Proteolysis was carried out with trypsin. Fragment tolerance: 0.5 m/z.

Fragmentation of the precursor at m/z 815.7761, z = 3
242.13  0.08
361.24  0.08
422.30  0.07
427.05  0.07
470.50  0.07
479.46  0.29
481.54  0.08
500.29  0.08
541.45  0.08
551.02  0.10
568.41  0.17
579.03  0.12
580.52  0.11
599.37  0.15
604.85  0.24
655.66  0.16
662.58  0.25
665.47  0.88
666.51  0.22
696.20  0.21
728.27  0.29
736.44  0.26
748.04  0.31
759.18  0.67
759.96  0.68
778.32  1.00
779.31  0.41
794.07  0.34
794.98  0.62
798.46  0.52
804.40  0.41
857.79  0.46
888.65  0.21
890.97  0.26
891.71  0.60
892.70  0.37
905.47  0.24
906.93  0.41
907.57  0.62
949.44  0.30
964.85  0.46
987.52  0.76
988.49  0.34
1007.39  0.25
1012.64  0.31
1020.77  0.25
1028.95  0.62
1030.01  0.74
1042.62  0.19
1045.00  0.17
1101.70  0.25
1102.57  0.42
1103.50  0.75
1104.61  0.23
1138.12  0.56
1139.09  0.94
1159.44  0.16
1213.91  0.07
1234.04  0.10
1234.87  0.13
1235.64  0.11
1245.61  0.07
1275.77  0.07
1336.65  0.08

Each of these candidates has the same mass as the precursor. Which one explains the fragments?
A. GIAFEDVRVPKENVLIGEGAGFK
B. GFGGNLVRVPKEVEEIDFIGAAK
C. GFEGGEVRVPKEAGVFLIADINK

Candidate A. Matched fragment ions of the b and y series: 19 for A, 2 for B and 3 for C.

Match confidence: high, 99%
Marked peaks:
242.13: b3
361.24: a4
422.30: y4
479.46: y5
500.29: b5-H2O
662.58: b12-H2O++
665.47: y7
666.51: y7 iso1
728.27: b13++
759.18: y21+++
778.32: y8 or b14++
857.79: y16++
888.65: b8
890.97: b16++
906.93: y17++
964.85: y18++
987.52: b9
988.49: b9 iso1
1012.64: b19++
1028.95: y19++
1102.57: y20++
1138.12: y21++